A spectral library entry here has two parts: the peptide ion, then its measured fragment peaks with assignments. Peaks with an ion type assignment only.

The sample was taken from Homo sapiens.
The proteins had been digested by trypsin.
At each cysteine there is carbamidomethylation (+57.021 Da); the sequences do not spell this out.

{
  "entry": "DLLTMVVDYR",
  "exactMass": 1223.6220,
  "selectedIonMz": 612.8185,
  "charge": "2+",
  "Mz": [996.512,883.434,782.384,651.346,552.279,425.240,342.199,338.182,314.170,229.118,201.123,175.119],
  "RelativeIntensity": [30,100,53,38,28,11,10,67,11,64,91,36],
  "assignment": ["y8+","y7+","y6+","y5+","y4+","b4-H2O+","b3+","y2+","int. VVD","b2+","a2+","y1+"]
}
Match confidence: confident, 99%